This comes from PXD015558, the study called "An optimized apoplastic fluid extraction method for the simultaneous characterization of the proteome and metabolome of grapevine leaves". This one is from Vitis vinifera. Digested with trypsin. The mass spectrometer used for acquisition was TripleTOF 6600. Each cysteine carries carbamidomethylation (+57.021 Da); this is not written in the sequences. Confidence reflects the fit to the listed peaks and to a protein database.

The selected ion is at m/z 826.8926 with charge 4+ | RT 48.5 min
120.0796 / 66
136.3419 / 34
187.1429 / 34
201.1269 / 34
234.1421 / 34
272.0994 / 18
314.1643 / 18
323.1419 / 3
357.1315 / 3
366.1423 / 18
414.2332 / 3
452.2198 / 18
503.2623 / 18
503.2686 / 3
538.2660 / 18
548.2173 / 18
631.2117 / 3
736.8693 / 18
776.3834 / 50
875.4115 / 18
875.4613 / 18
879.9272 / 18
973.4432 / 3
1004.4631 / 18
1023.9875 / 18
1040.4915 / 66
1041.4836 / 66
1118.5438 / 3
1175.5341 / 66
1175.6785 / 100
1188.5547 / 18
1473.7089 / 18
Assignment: TIEGHPYLEFASSDIGDPTVGNEVFTTHDR
Chance of being right: 0.90
Mods: none | Monoisotopic mass: 3303.5320 Da | Matched intensity: 61% | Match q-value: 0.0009 | Source protein: Agglutinin domain-containing protein (VitviT2T_010049, A0ABY9C791) | Protein positions: 177-206 | Stretches of unproven order: T1-H5, P6-E9, F10-A11, S12-D17, P18-V20, F25-R30
Annotation:
* 120.08 = imm F
* 187.14 = a2
* 201.13 = int TV
* 503.26 = int PYLE
* 538.27 = b5
* 736.87 = y13(2+)
* 776.38 = y6
* 875.46 = y7
* 1004.46 = y8
* 1023.99 = y19(2+)
* 1040.49 = b9
* 1041.48 = b9+i
* 1118.54 = y9
* 1175.53 = y10
* 1188.55 = y22-H2O(2+)